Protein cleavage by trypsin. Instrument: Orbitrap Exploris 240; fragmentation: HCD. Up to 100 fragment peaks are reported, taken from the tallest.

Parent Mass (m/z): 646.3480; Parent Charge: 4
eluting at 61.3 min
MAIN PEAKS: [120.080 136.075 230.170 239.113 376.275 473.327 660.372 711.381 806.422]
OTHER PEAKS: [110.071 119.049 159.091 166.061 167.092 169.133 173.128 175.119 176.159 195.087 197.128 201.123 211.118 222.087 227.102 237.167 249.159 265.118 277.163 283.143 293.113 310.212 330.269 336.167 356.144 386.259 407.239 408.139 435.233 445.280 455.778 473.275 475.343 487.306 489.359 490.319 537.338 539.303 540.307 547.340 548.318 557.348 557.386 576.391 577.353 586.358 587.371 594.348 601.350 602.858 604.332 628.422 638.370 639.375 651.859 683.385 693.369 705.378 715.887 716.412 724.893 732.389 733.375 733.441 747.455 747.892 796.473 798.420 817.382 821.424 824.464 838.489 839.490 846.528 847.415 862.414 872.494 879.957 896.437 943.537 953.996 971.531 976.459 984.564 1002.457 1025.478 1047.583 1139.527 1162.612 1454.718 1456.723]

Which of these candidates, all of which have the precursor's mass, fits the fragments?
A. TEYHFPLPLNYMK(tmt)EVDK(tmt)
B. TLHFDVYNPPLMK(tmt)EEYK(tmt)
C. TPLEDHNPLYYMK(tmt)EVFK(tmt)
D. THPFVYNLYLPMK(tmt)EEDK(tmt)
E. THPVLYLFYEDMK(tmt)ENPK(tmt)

THPVLYLFYEDMK(tmt)ENPK(tmt) (E).

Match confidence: secure
Ions assigned:
m/z 376.275: y1
m/z 473.327: y2
m/z 237.167: y2^2
m/z 587.371: y3
m/z 716.412: y4
m/z 537.338: y5^2
m/z 602.858: y6^2
m/z 660.372: y7^2
m/z 724.893: y8^2
m/z 806.422: y9^2
m/z 879.957: y10^2
m/z 239.113: b2
m/z 336.167: b3
m/z 435.233: b4
m/z 548.318: b5
m/z 711.381: b6
m/z 824.464: b7
m/z 971.531: b8
m/z 594.348: y6-NH3^2
m/z 651.859: y7-NH3^2
m/z 715.887: y8-H2O^2
m/z 693.369: b6-H2O
m/z 211.118: a2
m/z 407.239: a4
m/z 683.385: a6
m/z 796.473: a7
m/z 943.537: a8
m/z 169.133: internal PV-CO
m/z 197.128: internal PV
m/z 265.118: internal YE-CO
m/z 293.113: internal YE
m/z 310.212: internal PVL
m/z 408.139: internal YED
m/z 473.275: internal PVLY
m/z 487.306: internal K(tmt)E
m/z 586.358: internal PVLYL
m/z 601.350: internal K(tmt)EN
m/z 604.332: internal DMK(tmt)
m/z 732.389: internal MK(tmt)EN
m/z 733.375: internal EDMK(tmt)
m/z 110.071: Imm-H
m/z 120.080: Imm-F
m/z 136.075: Imm-Y
m/z 230.170: intact tag